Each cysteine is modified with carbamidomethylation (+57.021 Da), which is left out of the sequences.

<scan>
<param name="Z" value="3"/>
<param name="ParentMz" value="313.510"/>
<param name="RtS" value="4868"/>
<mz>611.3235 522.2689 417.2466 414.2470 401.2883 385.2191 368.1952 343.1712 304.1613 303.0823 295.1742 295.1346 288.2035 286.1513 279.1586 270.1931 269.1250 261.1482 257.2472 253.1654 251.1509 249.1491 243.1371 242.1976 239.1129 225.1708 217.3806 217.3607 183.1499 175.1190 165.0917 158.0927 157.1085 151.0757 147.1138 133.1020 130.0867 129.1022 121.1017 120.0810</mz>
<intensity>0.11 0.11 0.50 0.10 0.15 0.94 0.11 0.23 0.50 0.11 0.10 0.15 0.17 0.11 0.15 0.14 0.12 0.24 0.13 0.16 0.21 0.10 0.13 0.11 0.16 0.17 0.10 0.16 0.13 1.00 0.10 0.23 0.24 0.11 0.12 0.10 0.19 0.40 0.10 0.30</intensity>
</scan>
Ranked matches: {"RIDHLER": "95%"}
Modifications: none
Molecular formula: C39H67N15O12
Calculated mass: 937.5094 Da
Explained intensity: 50%
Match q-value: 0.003
From protein: Eukaryotic translation initiation factor 3 subunit A (tif32, Q4WJQ1)
Protein positions: 726-732
Species: Aspergillus fumigatus
Measured neutral mass: 937.508 Da
Order taken from the database: R1-I2
Labelled peaks: y1 +R at 175.12; y2 +E at 304.16; y3 +L at 417.25; b2 +RI at 270.19; b3 +D at 385.22; y1-H2O at 157.11; y1-NH3 at 158.09; y2-H2O at 286.15; b2-NH3 at 253.17; b3-NH3 at 368.20; a2 at 242.20; internal HL at 251.15

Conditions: Material from Aspergillus fumigatus CEA10 was analysed. Sample conditions: strain: CEA10; extract: SDS buffer extract. Proteins were proteolysed with trypsin. Spectra from Q Exactive HF.